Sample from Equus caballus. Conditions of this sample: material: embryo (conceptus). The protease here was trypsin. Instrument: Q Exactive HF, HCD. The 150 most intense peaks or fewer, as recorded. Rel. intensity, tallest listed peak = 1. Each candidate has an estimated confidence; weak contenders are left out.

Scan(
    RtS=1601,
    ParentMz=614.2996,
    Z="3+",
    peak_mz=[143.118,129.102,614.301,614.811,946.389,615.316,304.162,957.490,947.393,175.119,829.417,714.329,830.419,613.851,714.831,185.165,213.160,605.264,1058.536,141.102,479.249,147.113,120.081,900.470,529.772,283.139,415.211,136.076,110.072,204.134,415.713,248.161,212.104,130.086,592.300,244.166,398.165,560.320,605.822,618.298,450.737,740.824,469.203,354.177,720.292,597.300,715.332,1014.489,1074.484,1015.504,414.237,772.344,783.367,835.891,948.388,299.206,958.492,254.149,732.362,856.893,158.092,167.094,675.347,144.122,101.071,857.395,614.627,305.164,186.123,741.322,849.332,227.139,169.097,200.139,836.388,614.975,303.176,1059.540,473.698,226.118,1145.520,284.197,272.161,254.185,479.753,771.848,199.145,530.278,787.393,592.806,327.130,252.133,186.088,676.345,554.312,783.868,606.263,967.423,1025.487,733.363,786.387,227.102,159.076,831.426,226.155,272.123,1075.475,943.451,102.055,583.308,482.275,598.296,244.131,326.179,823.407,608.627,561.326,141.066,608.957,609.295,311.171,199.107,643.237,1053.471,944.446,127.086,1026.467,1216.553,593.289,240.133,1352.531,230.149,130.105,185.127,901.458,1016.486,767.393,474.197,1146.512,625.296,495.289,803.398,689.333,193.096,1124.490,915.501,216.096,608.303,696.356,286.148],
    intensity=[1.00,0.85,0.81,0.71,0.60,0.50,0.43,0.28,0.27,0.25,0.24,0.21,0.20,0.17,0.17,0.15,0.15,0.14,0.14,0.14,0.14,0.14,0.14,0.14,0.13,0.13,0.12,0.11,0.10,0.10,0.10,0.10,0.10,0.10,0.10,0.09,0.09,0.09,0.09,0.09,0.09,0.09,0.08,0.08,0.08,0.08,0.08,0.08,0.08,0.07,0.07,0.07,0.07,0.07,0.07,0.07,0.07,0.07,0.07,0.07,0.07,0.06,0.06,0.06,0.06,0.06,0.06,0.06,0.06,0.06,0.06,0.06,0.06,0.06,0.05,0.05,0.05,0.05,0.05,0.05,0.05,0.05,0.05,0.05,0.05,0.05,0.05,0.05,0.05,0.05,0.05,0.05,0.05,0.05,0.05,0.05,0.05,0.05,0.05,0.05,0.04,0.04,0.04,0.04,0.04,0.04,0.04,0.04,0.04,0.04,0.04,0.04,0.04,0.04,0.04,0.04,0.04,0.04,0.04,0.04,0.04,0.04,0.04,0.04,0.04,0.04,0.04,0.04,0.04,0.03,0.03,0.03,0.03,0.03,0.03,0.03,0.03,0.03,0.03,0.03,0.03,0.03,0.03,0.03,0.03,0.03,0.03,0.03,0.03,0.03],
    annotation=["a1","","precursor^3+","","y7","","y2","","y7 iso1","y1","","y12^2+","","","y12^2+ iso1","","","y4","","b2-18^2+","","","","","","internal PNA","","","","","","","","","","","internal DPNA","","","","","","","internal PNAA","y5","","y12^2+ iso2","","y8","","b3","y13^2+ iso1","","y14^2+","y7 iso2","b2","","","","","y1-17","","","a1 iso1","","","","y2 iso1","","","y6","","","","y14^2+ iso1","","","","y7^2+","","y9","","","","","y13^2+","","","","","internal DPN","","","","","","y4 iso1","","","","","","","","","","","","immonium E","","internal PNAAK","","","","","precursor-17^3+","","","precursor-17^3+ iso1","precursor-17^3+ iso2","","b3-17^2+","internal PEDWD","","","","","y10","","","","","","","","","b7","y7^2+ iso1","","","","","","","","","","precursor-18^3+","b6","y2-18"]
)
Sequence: (cam)-IKDPNAAKPEDWDER
Est. probability: 85%
Modifications: carbamidomethylation on the N-terminus
Molecular formula: C79H121N23O28
Mass error: +1.0 ppm
Matched intensity: 39%
Bonds covered: 12 of 14
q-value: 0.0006
Neutral mass: 1839.877 Da
Order taken from the database: P4-N5, W12-D13